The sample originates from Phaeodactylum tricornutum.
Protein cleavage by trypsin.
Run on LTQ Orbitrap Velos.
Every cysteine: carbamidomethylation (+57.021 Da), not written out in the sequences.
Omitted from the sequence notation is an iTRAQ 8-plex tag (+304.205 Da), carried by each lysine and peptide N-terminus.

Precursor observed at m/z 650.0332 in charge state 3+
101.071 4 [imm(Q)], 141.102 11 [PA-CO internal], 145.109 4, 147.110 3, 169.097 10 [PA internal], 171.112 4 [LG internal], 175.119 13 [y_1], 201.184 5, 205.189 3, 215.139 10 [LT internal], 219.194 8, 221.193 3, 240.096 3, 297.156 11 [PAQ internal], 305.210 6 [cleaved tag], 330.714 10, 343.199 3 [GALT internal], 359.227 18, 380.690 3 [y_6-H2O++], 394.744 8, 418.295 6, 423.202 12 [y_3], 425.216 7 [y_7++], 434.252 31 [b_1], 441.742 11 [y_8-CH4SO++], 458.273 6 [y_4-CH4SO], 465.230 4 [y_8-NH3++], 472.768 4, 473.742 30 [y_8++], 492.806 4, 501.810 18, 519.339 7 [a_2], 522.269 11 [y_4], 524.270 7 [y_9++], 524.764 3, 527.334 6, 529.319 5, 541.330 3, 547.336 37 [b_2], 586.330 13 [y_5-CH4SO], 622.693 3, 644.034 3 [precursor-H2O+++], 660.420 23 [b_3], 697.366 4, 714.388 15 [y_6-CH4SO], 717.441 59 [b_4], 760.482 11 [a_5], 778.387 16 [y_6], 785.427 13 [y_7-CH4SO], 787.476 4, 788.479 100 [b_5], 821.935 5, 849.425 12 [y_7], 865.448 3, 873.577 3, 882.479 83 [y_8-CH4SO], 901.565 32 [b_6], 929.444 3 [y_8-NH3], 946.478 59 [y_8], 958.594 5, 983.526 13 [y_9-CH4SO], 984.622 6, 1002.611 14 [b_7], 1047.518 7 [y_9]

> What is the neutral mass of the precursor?
It comes to 1947.078 Da, via (m/z − 1.00728) × 3.

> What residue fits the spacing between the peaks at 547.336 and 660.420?
The two peaks differ by 113.084; this matches leucine or isoleucine (L/I), residue mass 113.084.

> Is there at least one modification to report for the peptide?
Yes, the following: oxidation on M14.

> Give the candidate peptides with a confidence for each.
- EILGALTPAQQVTM[Oxidation]R 99%

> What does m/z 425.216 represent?
The m/z 425.216 peak is y_7++, meaning the last 7 residues (AQQVTMR), charge 2+.

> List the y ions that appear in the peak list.
y1, y3, y4, y6, y7, y8 and y9.

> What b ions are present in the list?
b1, b2, b3, b4, b5, b6 and b7.